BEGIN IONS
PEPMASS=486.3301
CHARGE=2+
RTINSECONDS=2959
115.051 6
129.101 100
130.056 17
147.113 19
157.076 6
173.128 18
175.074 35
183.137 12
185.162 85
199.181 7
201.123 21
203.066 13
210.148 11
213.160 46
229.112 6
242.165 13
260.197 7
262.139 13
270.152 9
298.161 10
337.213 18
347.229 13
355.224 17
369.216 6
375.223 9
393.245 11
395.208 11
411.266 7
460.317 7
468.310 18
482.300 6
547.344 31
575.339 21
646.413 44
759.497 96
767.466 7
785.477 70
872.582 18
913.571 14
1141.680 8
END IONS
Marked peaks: 147.113 = y1+ +K, 260.197 = y2+ +I, 347.229 = y3+ +S, 460.317 = y4+ +L, 547.344 = y5+ +S, 646.413 = y6+ +V, 759.497 = y7+ +L, 872.582 = y8+ +L, 213.160 = b2+ +VL, 129.101 = y1-H2O+, 185.162 = a2+, 173.128 = internal-SL-CO, 201.123 = internal-SL
Suggested sequence: VLLVSLSIK
Reliability: 99%
Modified residues: none | Calculated monoisotopic mass: 970.6427 Da | Precursor mass error: +3.1 ppm | Intensity explained: 57% | Cleavages seen: 8 of 8 | Measured neutral mass: 970.646 Da | Order not fixed by the main ion series: none

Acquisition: Proteolysis: trypsin.